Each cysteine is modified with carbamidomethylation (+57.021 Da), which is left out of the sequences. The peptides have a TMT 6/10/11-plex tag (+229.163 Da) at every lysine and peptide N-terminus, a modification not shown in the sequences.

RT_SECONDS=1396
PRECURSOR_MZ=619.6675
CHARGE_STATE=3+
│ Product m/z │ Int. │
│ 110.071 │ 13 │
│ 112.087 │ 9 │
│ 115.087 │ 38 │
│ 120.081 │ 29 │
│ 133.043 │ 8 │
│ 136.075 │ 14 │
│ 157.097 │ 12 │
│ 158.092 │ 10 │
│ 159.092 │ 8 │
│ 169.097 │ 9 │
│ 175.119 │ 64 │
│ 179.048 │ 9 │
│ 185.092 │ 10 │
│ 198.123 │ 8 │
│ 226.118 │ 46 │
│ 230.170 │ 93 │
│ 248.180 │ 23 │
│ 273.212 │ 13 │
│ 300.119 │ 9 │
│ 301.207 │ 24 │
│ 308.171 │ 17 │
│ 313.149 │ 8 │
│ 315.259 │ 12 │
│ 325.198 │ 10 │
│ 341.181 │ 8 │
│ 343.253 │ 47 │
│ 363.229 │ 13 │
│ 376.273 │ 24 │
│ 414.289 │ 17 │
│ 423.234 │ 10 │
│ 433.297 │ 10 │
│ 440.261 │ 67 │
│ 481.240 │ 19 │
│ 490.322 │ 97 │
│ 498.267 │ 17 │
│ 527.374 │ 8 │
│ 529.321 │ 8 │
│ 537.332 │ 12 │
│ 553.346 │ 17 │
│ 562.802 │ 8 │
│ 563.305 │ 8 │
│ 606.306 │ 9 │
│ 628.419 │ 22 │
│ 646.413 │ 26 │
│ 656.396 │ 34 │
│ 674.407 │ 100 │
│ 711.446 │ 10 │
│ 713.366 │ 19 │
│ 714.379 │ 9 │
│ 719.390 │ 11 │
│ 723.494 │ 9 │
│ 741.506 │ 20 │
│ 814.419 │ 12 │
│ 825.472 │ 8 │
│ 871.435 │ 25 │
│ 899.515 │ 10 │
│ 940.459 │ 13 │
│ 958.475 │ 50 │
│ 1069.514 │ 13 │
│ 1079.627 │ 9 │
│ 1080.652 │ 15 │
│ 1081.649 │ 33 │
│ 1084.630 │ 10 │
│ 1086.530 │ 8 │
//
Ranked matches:
* LFPSPQSGTCLPARP - high, 99%
Modified residues: only the fixed ones
Theoretical neutral mass: 1855.9817 Da
Error: -0.6 ppm
Explained intensity: 59%
Bond coverage: 10 of 14
Protein match: Cell wall hydrolase (D0Y83_13230, A0A5P6NFS4)
Peak annotations: 440.26 -> y4, 553.35 -> y5 +L, 713.37 -> y6 +C, 814.42 -> y7 +T, 871.44 -> y8 +G, 958.48 -> y9 +S, 1086.53 -> y10 +Q, 343.25 -> b1 +L, 490.32 -> b2 +F, 674.41 -> b4 +PS, 899.52 -> b6 +PQ, 325.20 -> y3-H2O, 423.23 -> y4-NH3, 940.46 -> y9-H2O, 1069.51 -> y10-NH3, 656.40 -> b4-H2O, 315.26 -> a1, 646.41 -> a4, 157.10 -> internal PS-CO, 169.10 -> internal PA, 185.09 -> internal PS, 198.12 -> internal PQ-CO, 226.12 -> internal PQ, 313.15 -> internal SPQ, 112.09 -> immonium R-NH3, 120.08 -> immonium F, 133.04 -> immonium C(cam), 230.17 -> whole tag
Apparently also in the isolation window: ALLTLPPER, charge 2, m/z 619.89; its peaks: 175.12 -> y1, 414.29 -> b2, 498.27 -> y4, 527.37 -> b3, 628.42 -> b4, 741.51 -> b5

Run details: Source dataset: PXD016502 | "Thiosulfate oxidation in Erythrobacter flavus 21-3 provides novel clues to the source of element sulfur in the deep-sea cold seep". Sample origin: Qipengyuania flava. Sample conditions: strain: 21-3; genome: CP032228; material: cells; genotype: wild type; medium: 2216E marine broth in artificial seawater. The digestion used trypsin. Peptides were fragmented with HCD and the spectra were recorded on Q Exactive Plus.